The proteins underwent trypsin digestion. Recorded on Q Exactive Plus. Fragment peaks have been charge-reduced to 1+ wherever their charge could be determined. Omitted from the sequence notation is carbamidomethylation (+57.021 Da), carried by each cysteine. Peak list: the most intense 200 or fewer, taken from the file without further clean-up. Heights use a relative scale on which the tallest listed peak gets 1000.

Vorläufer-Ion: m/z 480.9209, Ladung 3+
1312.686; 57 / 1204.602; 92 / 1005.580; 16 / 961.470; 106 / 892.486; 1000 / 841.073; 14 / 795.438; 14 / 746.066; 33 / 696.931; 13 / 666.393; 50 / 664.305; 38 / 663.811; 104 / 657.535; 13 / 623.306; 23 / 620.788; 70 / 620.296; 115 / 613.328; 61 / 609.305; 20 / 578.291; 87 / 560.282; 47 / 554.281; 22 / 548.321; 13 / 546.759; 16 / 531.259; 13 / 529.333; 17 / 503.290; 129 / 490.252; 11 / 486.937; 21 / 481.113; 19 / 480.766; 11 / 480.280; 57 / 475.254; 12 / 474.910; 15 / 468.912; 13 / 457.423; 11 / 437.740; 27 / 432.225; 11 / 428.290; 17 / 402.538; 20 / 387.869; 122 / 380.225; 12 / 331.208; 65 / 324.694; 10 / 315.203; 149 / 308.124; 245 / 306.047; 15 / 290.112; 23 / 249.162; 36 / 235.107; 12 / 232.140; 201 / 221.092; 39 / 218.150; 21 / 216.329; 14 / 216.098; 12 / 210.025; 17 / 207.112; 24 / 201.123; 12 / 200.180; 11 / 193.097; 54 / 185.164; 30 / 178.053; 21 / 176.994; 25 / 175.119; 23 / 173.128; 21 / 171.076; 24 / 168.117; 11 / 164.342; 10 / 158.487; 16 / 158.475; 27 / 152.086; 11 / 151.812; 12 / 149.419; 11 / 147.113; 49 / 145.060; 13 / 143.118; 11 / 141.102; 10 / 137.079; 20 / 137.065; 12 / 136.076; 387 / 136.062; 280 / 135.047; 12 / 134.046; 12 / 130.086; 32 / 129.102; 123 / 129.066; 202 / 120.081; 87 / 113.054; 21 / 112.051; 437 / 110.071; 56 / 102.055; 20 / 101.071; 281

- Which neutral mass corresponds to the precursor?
  Using (m/z − 1.00728) × 3, the mass is 1439.741 Da.

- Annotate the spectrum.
  101.071 a_2, 102.055 imm E, 110.071 imm H, 129.066 b_2, 129.102 y_1-H2O, 130.086 y_1-NH3, 136.076 imm Y, 137.079 imm Y 13C, 145.060 int SG, 147.113 y_1, 193.097 int GY-CO, 201.123 y_2-NH3, 216.098 b_3, 218.150 y_2, 221.092 int GY, 290.112 int SGY-H2O, 308.124 int SGY, 315.203 y_3, 324.694 y_6-H2O^2, 428.290 y_4, 437.740 y_8-H2O^2, 503.290 y_9^2, 529.333 y_5, 531.259 b_6-H2O, 578.291 int PEHTL, 613.328 y_11^2, 666.393 y_6, 795.438 y_7, 892.486 y_8, 1005.580 y_9, 1312.686 y_12

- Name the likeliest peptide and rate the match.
  #1 GASGYLPEHTLPAK, secure

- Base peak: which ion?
  The ion at m/z 892.486 is y_8, corresponding to the last 8 residues (PEHTLPAK), charge 1+.

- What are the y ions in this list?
  y1, y2, y3, y4, y5, y6, y7, y8, y9, y11 and y12.

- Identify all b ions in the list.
  b2 and b3.

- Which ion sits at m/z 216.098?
  The peak at m/z 216.098 comes from b_3, that is, the first 3 residues (GAS), charge 1+.